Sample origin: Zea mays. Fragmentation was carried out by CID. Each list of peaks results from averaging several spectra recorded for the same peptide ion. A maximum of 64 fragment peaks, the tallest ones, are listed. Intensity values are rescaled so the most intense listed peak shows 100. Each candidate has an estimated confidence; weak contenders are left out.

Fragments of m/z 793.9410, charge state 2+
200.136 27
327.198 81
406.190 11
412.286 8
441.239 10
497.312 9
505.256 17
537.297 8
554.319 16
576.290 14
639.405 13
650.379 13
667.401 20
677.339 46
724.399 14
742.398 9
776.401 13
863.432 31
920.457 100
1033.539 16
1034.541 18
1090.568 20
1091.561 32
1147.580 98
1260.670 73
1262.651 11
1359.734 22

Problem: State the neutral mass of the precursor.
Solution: It comes to 1585.867 Da, via (m/z − 1.00728) × 2.

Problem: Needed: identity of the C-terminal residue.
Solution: K = lysine.

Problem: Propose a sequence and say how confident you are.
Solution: NLVLGGIGSVTAVDGSK
P(correct): 0.99

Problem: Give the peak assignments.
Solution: y(4)+ = 406.19, y(5)+ +V = 505.26, y(6)+ +A = 576.29, y(7)+ +T = 677.34, y(8)+ +V = 776.40, y(9)+ +S = 863.43, y(10)+ +G = 920.46, y(11)+ +I = 1033.54, y(12)+ +G = 1090.57, y(13)+ +G = 1147.58, y(14)+ +L = 1260.67, y(15)+ +V = 1359.73, b(3)+ +NLV = 327.20, b(5)+ +LG = 497.31, b(6)+ +G = 554.32, b(7)+ +I = 667.40, b(6)-NH3+ = 537.30, b(7)-NH3+ = 650.38, a(2)+ = 200.14, a(7)+ = 639.41, y(11)+ iso1 = 1034.54